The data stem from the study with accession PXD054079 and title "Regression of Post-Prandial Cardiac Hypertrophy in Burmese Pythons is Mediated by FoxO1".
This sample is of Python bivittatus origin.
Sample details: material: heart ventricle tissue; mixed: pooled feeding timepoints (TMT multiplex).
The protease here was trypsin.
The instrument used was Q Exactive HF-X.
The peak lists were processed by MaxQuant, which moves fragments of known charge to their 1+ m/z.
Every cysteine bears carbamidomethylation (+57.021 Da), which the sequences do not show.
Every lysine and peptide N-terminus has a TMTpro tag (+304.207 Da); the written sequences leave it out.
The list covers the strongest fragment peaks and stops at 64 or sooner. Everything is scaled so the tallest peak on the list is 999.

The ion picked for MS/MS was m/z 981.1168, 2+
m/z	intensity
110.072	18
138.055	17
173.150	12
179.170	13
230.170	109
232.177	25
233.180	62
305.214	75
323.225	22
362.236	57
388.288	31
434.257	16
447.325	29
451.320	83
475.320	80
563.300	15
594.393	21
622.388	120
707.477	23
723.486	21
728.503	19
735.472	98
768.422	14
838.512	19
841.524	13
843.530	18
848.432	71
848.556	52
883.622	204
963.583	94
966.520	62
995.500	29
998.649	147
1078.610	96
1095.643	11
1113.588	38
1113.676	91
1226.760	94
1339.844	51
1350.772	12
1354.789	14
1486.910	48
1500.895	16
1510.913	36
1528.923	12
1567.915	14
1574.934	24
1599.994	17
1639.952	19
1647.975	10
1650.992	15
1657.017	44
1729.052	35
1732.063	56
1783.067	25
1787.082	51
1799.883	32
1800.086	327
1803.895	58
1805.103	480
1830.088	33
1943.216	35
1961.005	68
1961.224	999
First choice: GLFIIDDKK
ID confidence: 99%
Runners-up: none close
Intensity explained: 55%
Bond coverage: 8 of 8
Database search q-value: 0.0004
From protein: thioredoxin-dependent peroxiredoxin (PRDX4, A0A9F2WFL4)
Species: Python bivittatus
Observed mass: 1960.219 Da
Residues whose order the peaks leave open: none
Ion assignments: y1 +K at 451.32, y2 +K at 883.62, y3 +D at 998.65, y4 +D at 1113.68, y5 +I at 1226.76, y6 +I at 1339.84, y7 +F at 1486.91, y8 +L at 1599.99, b1 +G at 362.24, b2 +L at 475.32, b3 +F at 622.39, b4 +I at 735.47, b5 +I at 848.56, b6 +D at 963.58, b7 +D at 1078.61, b8 +K at 1510.91, a2 at 447.33, a3 at 594.39, a4 at 707.48, parent at 1961.22, tag ion at 305.21